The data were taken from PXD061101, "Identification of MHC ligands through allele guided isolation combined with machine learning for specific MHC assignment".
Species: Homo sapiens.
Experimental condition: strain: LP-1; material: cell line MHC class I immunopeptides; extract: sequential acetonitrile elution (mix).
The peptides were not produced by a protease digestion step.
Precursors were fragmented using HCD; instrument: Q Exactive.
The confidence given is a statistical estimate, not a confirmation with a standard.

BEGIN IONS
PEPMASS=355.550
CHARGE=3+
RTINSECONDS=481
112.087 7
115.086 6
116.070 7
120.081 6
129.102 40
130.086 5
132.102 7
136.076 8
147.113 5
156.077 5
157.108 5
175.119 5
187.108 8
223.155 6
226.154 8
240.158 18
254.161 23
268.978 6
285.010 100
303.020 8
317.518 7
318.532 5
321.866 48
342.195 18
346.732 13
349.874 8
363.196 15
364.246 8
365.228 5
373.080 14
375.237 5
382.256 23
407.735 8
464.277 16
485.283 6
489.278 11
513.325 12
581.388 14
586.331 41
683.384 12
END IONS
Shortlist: {"RPKPPNVRT": "very strong"}
PTMs: none
Formula: C46H81N17O12
Cleavages seen: 5 of 8
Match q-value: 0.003
Source protein: Cilia- and flagella-associated protein 97 (CFAP97, Q9P2B7)
Residues: 521-529
Protein's organism: Homo sapiens
Order not shown by the fragments: R1-P2, V7-T9
Fragment ions:
* 112.087 = imm(R-NH3)
* 240.158 = b4^2
* 254.161 = b2
* 342.195 = y6^2
* 349.874 = parent-NH3^3
* 364.246 = b3-H2O
* 365.228 = b3-NH3
* 375.237 = y3
* 382.256 = b3
* 489.278 = y4
* 586.331 = y5
* 683.384 = y6